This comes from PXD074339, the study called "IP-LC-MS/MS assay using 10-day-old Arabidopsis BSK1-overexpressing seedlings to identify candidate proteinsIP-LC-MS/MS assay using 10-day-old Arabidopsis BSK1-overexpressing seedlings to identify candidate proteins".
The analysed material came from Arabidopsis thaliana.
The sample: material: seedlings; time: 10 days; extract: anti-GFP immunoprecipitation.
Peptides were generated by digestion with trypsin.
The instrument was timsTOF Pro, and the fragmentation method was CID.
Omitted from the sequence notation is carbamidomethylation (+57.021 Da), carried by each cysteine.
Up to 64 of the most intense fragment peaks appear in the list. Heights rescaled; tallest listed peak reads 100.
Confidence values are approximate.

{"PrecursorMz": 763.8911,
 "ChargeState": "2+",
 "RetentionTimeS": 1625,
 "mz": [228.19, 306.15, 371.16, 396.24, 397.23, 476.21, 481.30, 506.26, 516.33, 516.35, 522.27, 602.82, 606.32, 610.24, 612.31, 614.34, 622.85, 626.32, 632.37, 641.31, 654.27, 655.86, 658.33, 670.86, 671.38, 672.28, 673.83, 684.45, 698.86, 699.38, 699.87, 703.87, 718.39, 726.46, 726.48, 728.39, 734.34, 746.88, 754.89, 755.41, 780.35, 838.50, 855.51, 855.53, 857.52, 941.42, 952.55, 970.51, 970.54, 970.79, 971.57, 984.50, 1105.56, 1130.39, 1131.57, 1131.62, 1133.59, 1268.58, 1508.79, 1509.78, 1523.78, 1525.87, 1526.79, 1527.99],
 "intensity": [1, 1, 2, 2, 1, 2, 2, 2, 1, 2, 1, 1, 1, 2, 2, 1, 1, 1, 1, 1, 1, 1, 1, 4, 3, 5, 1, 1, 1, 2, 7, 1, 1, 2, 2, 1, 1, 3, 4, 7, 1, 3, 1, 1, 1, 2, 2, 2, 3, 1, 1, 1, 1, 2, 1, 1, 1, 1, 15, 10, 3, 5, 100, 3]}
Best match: EGPLCDEPIRNVK, 90%
Modifications: only the fixed ones | Monoisotopic mass: 1525.7559 Da | Precursor error: +7.7 ppm | Share of listed intensity explained: 13% | Precursor neutral mass: 1525.768 Da
Fragment assignments:
mz,ion
516.33,y4
641.31,b11²⁺
654.27,b6-H2O
670.86,y11²⁺
672.28,b6
699.38,y12²⁺
726.46,y6
754.89,precursor-H2O²⁺
838.50,y7-NH3
855.51,y7
952.55,y8-H2O
970.54,y8